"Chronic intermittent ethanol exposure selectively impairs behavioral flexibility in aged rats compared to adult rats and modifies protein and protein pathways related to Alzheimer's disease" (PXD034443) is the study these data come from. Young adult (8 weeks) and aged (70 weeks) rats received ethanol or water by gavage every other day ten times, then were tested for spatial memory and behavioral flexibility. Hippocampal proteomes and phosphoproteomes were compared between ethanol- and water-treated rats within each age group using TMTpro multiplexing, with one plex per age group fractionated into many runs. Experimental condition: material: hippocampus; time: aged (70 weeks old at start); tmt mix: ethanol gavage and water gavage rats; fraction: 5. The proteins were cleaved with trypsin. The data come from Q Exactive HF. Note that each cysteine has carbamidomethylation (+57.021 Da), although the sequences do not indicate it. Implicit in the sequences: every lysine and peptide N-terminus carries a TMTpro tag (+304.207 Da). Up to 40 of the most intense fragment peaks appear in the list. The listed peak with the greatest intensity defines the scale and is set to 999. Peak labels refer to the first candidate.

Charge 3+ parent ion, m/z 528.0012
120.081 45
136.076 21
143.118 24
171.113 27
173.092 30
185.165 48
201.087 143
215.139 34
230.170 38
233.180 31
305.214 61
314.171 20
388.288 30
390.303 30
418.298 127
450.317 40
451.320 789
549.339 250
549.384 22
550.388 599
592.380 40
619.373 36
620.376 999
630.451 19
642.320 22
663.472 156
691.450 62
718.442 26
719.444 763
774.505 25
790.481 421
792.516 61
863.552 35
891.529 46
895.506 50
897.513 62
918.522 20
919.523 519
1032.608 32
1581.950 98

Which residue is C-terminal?
That is lysine (K).

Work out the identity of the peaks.
| m/z | ion |
|---|---|
| 143.12 | internal AV-CO |
| 171.11 | internal AV |
| 173.09 | internal AE-CO |
| 201.09 | internal AE |
| 305.21 | tag ion |
| 314.17 | internal AEL |
| 390.30 | a1 |
| 418.30 | b1 |
| 451.32 | y1 |
| 549.34 | b2 |
| 550.39 | y2 |
| 592.38 | a3 |
| 620.38 | b3 |
| 663.47 | y3 |
| 691.45 | a4 |
| 719.44 | b4 |
| 774.51 | y4-H2O |
| 790.48 | b5 |
| 792.52 | y4 |
| 863.55 | y5 |
| 891.53 | a6 |
| 919.52 | b6 |
| 1032.61 | b7 |

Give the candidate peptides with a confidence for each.
LMAVAELVK 99%